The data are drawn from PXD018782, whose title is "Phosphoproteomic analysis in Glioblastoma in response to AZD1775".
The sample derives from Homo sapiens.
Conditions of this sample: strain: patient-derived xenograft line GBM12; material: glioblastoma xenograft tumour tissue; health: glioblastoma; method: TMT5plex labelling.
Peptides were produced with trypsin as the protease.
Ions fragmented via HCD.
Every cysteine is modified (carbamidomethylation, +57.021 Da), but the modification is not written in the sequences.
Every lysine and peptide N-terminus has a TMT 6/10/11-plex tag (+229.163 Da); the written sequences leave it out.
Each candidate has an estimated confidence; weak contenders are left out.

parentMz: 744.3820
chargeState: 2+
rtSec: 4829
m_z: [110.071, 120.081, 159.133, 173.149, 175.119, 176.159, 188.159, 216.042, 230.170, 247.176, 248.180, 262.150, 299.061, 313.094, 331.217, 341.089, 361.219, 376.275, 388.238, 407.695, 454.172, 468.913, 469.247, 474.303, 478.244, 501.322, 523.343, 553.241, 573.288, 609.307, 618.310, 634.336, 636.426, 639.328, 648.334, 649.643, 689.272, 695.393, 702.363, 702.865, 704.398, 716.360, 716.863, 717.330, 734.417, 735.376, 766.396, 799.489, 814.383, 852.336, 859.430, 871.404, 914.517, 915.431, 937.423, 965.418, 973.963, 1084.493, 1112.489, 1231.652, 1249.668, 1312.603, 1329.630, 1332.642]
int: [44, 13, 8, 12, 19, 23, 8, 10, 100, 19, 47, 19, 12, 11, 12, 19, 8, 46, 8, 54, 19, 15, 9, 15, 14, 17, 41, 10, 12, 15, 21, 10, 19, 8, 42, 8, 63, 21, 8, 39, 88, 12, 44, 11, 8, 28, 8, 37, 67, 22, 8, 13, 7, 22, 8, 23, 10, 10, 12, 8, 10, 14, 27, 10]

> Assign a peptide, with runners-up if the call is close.
TY[+79.9663]DYLFK
Posterior probability: 99%

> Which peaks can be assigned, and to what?
376.275 (y1) | 523.343 (y2) | 636.426 (y3) | 799.489 (y4) | 914.517 (y5) | 331.217 (b1) | 689.272 (b3) | 852.336 (b4) | 965.418 (b5) | 1112.489 (b6) | 937.423 (a5) | 1084.493 (a6) | 695.393 (precursor-H3PO4^2+) | 735.376 (precursor-H2O^2+) | 120.081 (imm F) | 216.042 (imm Y(ph)) | 230.170 (cleaved tag)

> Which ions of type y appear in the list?
y1, y2, y3, y4 and y5.

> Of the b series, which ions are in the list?
b1, b3, b4, b5 and b6.

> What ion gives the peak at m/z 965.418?
The peak at m/z 965.418 is b5: the first 5 residues (TYDYL), charge 1+.

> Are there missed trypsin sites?
Zero.